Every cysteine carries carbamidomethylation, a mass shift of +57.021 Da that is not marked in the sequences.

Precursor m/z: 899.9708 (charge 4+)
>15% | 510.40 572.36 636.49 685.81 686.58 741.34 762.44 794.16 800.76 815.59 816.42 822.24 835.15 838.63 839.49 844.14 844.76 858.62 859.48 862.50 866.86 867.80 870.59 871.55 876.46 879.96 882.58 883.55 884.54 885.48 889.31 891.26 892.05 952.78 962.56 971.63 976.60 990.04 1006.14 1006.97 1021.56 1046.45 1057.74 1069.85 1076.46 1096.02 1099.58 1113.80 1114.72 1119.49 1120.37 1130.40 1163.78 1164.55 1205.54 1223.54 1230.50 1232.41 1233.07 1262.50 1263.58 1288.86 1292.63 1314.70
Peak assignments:
mz,ion
1119.49,y31+++
838.63,b23+++
1163.78,y22++
685.81,b12++
636.49,b11++
1006.14,y19++
870.59,y16++
858.62,y8+
794.16,b14++
844.76,b15++
971.63,y9+
1232.41,y23++
1288.86,y24++
990.04,b27+++
1021.56,b9+
Putative IDs:
- IKADKDNHVLHVTDTGIGMTHNDLINNLGTIAR - 99%
PTMs: none | Formula: C153H254N48O50S | Calculated monoisotopic mass: 3595.8529 Da | Share of listed intensity explained: 26% | Cleavages seen: 12 of 32

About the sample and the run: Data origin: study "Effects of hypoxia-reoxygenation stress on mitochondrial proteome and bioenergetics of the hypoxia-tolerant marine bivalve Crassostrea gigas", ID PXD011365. Sample species: Magallana gigas. The sample: material: gill mitochondria; extract: phosphoprotein-enriched mitochondrial proteins. Digested with trypsin. Expect fragment mass errors of up to 0.5 m/z.